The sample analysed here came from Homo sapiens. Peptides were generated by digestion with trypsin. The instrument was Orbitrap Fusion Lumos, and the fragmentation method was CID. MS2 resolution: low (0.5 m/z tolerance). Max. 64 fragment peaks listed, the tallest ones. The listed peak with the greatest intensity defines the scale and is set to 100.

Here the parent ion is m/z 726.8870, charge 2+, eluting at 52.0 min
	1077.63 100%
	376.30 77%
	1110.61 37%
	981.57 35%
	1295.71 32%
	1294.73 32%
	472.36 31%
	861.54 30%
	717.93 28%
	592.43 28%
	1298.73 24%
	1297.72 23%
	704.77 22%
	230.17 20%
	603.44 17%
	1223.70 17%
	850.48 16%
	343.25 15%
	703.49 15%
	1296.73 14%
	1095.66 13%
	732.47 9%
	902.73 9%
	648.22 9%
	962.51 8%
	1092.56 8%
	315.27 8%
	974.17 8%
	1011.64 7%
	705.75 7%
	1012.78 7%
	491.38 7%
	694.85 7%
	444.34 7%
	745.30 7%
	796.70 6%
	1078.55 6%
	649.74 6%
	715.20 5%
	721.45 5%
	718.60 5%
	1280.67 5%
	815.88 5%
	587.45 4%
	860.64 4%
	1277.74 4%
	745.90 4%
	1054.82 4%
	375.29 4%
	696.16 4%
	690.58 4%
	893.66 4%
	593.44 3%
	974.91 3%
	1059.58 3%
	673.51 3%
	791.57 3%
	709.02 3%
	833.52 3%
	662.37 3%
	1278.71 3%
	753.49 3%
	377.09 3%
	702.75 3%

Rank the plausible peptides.
[+229.1629]-IEMEETDK[+229.1629]
Confidence in the match: 0.99
Other contenders: -

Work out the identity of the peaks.
mz,ion
376.30,y(1)
491.38,y(2)
592.43,y(3)
721.45,y(4)
850.48,y(5)
981.57,y(6)
1110.61,y(7)
343.25,b(1)
472.36,b(2)
603.44,b(3)
732.47,b(4)
861.54,b(5)
962.51,b(6)
1077.63,b(7)
703.49,y(4)-H2O
1092.56,y(7)-H2O
1059.58,b(7)-H2O
315.27,a(1)
444.34,a(2)
717.93,p-H2O++
593.44,y(3) M+1
1078.55,b(7) M+1

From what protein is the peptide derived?
TNFAIP3-interacting protein 1 (TNIP1, Q15025), residues 374 to 381.

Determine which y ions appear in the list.
y1, y2, y3, y4, y5, y6 and y7.

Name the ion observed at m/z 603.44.
At m/z 603.44: b(3), corresponding to the first 3 residues (IEM), charge 1+.